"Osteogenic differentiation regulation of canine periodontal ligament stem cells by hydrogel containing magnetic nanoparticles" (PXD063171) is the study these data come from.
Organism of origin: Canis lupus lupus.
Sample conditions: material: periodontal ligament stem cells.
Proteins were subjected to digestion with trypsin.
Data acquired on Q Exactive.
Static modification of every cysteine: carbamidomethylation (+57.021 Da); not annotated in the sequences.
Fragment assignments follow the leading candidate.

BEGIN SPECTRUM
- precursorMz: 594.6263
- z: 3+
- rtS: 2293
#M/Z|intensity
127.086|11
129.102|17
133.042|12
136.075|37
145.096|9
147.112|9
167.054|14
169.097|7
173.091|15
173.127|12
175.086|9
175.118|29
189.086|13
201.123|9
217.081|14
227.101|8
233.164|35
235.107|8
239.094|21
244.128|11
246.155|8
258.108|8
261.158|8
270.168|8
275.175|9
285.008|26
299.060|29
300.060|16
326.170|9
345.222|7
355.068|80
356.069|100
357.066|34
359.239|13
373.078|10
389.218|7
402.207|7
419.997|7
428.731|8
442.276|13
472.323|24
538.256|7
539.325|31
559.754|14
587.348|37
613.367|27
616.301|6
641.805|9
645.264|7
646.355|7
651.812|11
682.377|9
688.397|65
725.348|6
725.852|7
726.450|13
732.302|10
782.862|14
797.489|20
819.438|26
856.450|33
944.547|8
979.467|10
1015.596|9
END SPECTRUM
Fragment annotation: 133.042 (imm. C(cam)) | 175.118 (y1+) | 233.164 (a2+) | 246.155 (y2+) | 261.158 (b2+) | 359.239 (y3+) | 389.218 (b3+) | 402.207 (b6++) | 472.323 (y4+) | 538.256 (y9-H2O++) | 587.348 (y5+) | 688.397 (y6+) | 819.438 (y7+) | 979.467 (y8+)
Suggested sequence: FLQEK(+43.01)NCMTDLLAR [probable]
Mods: carbamylation on K5
Precursor mass error: -1.7 ppm
Bonds covered: 10 of 13
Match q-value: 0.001